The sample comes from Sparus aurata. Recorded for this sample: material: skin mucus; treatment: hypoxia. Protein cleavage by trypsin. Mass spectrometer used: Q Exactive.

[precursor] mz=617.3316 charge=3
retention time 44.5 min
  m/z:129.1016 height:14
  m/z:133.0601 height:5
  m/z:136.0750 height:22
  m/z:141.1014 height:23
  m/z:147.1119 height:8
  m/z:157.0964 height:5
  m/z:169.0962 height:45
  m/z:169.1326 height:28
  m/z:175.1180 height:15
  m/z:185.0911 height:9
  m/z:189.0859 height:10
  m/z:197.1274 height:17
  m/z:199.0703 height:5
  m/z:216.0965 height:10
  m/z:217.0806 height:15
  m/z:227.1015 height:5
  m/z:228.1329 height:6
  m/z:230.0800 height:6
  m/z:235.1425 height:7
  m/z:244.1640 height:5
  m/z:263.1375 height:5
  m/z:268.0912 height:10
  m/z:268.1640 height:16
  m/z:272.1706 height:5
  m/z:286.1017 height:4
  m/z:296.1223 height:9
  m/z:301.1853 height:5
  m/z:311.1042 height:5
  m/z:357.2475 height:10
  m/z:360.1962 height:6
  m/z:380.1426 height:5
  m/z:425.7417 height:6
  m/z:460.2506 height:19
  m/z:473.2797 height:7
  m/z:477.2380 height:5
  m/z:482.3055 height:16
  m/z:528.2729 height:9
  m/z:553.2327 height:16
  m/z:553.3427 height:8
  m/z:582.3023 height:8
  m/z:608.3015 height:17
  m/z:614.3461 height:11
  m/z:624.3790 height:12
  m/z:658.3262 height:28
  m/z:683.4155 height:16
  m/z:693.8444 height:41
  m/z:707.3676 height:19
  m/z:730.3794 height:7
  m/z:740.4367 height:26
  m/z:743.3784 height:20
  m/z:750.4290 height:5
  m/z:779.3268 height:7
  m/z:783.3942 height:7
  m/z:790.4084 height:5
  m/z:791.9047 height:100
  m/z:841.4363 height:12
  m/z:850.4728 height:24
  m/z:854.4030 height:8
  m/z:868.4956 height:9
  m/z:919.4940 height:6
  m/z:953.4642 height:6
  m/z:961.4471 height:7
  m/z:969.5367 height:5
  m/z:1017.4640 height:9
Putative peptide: APVPVAPTRPNTSMAANR (highly likely, 90%)
Mods: none
Elemental formula: C78H132N26O24S
Bonds covered: 8 of 17
Organism: Sparus aurata
Order not fixed by the main ion series: A1-P2, P7-R9, P10-A15, A16-N17
Ion assignments: {"791.9047": "y15(2+)", "169.0962": "b2", "693.8444": "y13(2+)", "658.3262": "y12(2+)", "141.1014": "a2", "743.3784": "y14(2+)", "268.1640": "b3", "175.1180": "y1", "841.4363": "y16(2+)", "528.2729": "y15(3+)", "783.3942": "y15-NH3(2+)", "961.4471": "y9", "360.1962": "y3", "969.5367": "b10-NH3"}
Likely interfering peptide: VGHGSDPETTQGPLINAR, charge 3, m/z 616.98; its peaks: b2 157.0964, y4 473.2797, b6 553.2327, y6 683.4155, y7 740.4367, b8 779.3268, y8 868.4956